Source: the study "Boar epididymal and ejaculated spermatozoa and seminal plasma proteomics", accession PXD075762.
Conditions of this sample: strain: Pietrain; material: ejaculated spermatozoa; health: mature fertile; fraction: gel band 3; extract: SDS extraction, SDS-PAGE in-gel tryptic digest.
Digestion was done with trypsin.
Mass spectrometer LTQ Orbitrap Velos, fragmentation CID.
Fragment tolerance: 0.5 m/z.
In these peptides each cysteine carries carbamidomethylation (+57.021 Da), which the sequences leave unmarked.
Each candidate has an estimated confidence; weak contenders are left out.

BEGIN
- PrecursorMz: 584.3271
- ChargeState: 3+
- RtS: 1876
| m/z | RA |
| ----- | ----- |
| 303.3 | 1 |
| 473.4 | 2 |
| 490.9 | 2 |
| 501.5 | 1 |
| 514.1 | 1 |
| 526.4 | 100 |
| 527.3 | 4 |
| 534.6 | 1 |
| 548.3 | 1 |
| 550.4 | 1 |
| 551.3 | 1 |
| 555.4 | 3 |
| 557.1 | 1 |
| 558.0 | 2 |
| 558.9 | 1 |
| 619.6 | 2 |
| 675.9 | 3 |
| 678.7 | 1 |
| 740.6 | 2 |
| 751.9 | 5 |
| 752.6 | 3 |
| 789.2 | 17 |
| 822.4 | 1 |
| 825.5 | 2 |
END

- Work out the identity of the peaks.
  [(675.9, "y11(2+)"), (740.6, "y12(2+) +E"), (752.6, "y6-18"), (526.4, "b14(3+) or y13(3+)"), (789.2, "y13(2+) or b14(2+)")]

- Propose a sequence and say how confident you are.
  SSPEIQEPIKPLEKR
Est. probability: 0.99
Runners-up: n/a

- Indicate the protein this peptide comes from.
  RAB11 binding and LisH domain, coiled-coil and HEAT repeat containing (RELCH, A0A4X1TT09), residues 241 to 255 (not unique: other genes encoding it, 3).